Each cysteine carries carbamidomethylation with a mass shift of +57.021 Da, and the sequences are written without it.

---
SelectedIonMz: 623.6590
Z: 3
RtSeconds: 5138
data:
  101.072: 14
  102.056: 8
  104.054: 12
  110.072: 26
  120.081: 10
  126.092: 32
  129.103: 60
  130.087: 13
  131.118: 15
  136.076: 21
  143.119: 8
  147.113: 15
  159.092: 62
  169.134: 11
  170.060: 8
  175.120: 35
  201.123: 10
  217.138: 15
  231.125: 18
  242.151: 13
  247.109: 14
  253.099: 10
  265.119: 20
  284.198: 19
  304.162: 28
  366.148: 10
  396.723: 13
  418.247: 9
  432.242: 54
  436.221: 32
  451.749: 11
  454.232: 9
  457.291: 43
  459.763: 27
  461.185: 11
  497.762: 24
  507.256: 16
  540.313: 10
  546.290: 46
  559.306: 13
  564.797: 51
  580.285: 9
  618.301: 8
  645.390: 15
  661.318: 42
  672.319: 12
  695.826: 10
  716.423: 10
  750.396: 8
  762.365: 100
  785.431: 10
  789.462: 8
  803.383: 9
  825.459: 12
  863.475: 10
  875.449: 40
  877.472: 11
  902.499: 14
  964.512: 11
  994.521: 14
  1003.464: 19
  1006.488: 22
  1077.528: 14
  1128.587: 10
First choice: (+42.01)-LKNKHEAMITDLEER
Estimated probability: 0.99
Runners-up: none close
PTMs: acetylation on the N-terminus; Mass error: +4.8 ppm; Intensity explained: 41%; Bond coverage: 10 of 14; Protein: Myosin-9 (MYH9, P35579); Measured neutral mass: 1867.955 Da
Peak assignments: immonium E = 102.056; immonium M = 104.054; immonium H = 110.072; y1 = 175.120; b2 = 284.198; y2 = 304.162; b6++ = 396.723; b7++ = 432.242; b8++ = 497.762; y4 = 546.290; b5-H2O = 645.390; y5 = 661.318; y11++ = 672.319; y6 = 762.365; b7 = 863.475; y7 = 875.449; b8 = 994.521; y8 = 1006.488; y9 = 1077.528

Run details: Sample source (organism): Homo sapiens. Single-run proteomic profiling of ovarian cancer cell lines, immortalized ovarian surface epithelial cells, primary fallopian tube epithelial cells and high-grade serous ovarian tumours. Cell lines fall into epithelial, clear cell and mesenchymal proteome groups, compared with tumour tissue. Conditions of this sample: material: cell line; strain: IOSE397. The enzyme used for digestion was trypsin. Peptide fragmentation: HCD.